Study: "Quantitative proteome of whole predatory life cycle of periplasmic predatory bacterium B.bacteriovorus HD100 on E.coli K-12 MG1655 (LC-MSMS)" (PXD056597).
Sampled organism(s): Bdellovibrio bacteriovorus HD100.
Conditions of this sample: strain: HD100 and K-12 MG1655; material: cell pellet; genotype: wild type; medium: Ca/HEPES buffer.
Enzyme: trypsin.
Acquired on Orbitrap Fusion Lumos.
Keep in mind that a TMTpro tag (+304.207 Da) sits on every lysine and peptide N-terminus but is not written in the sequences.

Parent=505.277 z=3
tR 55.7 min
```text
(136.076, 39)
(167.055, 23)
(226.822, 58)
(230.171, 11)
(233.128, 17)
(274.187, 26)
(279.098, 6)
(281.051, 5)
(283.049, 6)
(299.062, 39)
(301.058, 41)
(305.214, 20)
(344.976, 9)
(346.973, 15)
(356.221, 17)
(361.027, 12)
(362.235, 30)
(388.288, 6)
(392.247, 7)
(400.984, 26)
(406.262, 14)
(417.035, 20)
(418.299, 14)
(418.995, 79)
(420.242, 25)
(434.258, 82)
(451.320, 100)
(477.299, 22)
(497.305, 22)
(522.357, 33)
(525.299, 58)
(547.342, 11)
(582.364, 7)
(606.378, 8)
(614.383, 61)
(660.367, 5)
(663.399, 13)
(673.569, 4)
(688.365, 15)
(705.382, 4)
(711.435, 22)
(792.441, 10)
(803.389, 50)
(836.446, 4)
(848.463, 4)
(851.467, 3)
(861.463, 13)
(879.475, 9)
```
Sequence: GYYDPYK
Probability: 99%
Elemental formula: C60[13C]14H106N10[15N]4O19
Matched intensity: 39%
Protein's organism: Bdellovibrio bacteriovorus
Neutral mass: 1512.809 Da
Order not shown by the fragments: none
Ion assignments: 136.076 immonium Y, 305.214 cleaved tag, 356.221 y3++, 362.235 b1, 451.320 y1, 497.305 a2, 525.299 b2, 614.383 y2, 660.367 a3, 688.365 b3, 711.435 y3, 803.389 b4